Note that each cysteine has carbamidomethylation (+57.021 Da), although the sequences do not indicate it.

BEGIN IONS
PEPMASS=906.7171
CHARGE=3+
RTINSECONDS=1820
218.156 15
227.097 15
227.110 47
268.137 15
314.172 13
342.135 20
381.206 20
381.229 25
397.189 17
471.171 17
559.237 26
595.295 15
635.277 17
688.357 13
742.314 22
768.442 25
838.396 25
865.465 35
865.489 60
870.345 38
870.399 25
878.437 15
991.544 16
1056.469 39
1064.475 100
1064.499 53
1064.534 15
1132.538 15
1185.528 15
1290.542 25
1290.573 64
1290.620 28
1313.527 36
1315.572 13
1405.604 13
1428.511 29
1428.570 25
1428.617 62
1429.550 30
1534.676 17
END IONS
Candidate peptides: {"(-17.03)-QREPTM(+15.99)QWQEDPEPEDENVYAK": "near certain, 99%"}
Modified residues: cyclisation to pyroglutamate on the N-terminus and oxidation on M6; Molecular formula: C116H168N30O44S; Matched intensity: 31%; Bond coverage: 11 of 21; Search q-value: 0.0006; Order taken from the database: Q1-R2, P4-T5, Q7-W8, P12-E13, P14-E15, D16-V19, Y20-K22
Explained peaks:
y3 381.206
y7 838.396
y9 1064.499
y11 1290.573
y12 1405.604
y13 1534.676
b2 268.137
b3 397.189
b5 595.295
b6 742.314
b8 1056.469
b11 1428.570
int(EDPE) 471.171

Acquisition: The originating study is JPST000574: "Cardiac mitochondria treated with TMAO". Sampled organism(s): Mus musculus. The study asks whether trimethylamine N-oxide (TMAO), elevated when brown adipose tissue fails in heart failure, impairs cardiac mitochondria. Cardiac mitochondrial fractions from wild-type mice infused with TMAO or PBS were separated by SDS-PAGE; each lane was cut into 7 gel sections and each section digested and injected in duplicate. Recorded for this sample: run type: fraction series; material: cardiac mitochondria; extract: SDS-PAGE in-gel tryptic digest. Digestion was done with trypsin. The mass spectrometer used for acquisition was TripleTOF 5600.